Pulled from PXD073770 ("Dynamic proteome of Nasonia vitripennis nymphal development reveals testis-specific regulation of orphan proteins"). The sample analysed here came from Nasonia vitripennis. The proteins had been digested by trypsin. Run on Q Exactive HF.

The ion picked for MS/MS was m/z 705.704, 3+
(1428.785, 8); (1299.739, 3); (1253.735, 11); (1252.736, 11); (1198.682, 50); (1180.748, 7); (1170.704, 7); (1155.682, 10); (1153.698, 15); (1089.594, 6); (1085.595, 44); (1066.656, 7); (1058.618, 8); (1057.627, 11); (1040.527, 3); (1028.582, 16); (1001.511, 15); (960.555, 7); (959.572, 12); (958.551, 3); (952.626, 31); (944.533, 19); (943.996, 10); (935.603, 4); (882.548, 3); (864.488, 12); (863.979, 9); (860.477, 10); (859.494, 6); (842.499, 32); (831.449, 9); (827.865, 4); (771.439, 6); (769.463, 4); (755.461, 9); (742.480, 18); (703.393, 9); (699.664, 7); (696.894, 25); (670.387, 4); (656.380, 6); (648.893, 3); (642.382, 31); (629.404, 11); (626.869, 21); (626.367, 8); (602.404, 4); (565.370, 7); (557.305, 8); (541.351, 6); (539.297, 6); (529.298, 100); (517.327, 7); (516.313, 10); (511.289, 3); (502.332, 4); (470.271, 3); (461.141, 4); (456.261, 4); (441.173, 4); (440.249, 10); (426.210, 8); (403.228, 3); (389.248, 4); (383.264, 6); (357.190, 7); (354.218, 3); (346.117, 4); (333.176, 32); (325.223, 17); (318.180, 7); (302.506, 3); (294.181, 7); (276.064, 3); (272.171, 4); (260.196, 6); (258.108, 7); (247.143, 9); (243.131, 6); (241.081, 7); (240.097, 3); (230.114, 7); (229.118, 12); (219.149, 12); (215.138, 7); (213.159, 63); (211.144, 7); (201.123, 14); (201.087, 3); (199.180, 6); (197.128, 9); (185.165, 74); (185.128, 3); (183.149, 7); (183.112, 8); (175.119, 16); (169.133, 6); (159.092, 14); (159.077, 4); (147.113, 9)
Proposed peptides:
1. IDC[+57.0215]GQIEELILQADKELK: 90%
Matched intensity: 14% | Bond coverage: 14 of 17 | Protein match: NADH dehydrogenase [ubiquinone] 1 alpha subcomplex subunit 5 (A0A7M6W8F8) | Location: 72-89 | Measured neutral mass: 2114.090 Da | Order taken from the database: G4-Q5, A13-D14, K15-E16
Ion assignments: y(1) = 147.113, a(2) = 201.123, b(2) = 229.118, y(2) = 260.196, y(4) = 517.327, y(6) = 703.393, y(13)^2 = 771.439, y(7) = 831.449, y(15)^2 = 863.979, y(15)^2 iso1 = 864.488, y(16)^2 = 943.996, y(8) = 944.533, y(17)^2 = 1001.511, y(9) = 1057.627, y(10) = 1170.704, y(11) = 1299.739, y(12) = 1428.785
Apparently also in the isolation window: FVALATEQPPVVEEVLTIR, 3+, precursor 704.40. Ions: y(1) = 175.119, b(2) = 247.143, b(3) = 318.180, y(3) = 389.248, y(4) = 502.332, y(8) = 958.551